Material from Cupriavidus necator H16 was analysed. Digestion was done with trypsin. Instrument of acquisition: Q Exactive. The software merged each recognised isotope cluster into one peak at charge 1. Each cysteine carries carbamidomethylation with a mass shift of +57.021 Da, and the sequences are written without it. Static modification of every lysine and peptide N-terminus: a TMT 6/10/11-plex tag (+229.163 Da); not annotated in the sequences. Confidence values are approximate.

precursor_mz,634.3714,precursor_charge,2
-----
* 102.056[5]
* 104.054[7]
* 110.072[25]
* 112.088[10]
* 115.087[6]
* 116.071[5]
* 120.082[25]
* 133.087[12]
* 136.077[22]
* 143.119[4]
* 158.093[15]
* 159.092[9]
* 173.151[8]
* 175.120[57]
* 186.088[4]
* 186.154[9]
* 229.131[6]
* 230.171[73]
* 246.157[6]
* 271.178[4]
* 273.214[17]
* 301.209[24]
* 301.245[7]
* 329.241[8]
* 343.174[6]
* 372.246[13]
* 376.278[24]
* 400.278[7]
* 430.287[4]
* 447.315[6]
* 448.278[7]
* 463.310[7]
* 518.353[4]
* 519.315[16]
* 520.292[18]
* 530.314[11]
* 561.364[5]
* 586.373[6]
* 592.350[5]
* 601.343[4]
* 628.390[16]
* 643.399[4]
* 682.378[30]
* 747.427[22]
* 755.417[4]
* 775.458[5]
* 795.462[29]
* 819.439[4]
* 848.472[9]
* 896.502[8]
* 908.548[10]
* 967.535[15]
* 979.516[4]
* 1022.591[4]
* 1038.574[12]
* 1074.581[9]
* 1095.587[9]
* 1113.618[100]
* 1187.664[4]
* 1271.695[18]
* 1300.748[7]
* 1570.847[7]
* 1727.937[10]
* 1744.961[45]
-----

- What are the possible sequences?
    AAFYLLNAR 99%

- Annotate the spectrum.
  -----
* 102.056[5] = n/a
* 104.054[7] = n/a
* 110.072[25] = n/a
* 112.088[10] = imm. R-NH3
* 115.087[6] = n/a
* 116.071[5] = n/a
* 120.082[25] = imm. F
* 133.087[12] = n/a
* 136.077[22] = imm. Y
* 143.119[4] = n/a
* 158.093[15] = y1-NH3
* 159.092[9] = n/a
* 173.151[8] = n/a
* 175.120[57] = y1
* 186.088[4] = n/a
* 186.154[9] = n/a
* 229.131[6] = y2-NH3
* 230.171[73] = tag ion
* 246.157[6] = y2
* 271.178[4] = n/a
* 273.214[17] = a1
* 301.209[24] = b1
* 301.245[7] = n/a
* 329.241[8] = n/a
* 343.174[6] = y3-NH3
* 372.246[13] = b2
* 376.278[24] = n/a
* 400.278[7] = n/a
* 430.287[4] = n/a
* 447.315[6] = n/a
* 448.278[7] = n/a
* 463.310[7] = n/a
* 518.353[4] = n/a
* 519.315[16] = b3
* 520.292[18] = n/a
* 530.314[11] = n/a
* 561.364[5] = n/a
* 586.373[6] = y5
* 592.350[5] = n/a
* 601.343[4] = n/a
* 628.390[16] = n/a
* 643.399[4] = n/a
* 682.378[30] = b4
* 747.427[22] = n/a
* 755.417[4] = n/a
* 775.458[5] = n/a
* 795.462[29] = b5
* 819.439[4] = n/a
* 848.472[9] = n/a
* 896.502[8] = y7
* 908.548[10] = b6
* 967.535[15] = y8
* 979.516[4] = n/a
* 1022.591[4] = b7
* 1038.574[12] = n/a
* 1074.581[9] = n/a
* 1095.587[9] = n/a
* 1113.618[100] = n/a
* 1187.664[4] = n/a
* 1271.695[18] = n/a
* 1300.748[7] = n/a
* 1570.847[7] = n/a
* 1727.937[10] = n/a
* 1744.961[45] = n/a
-----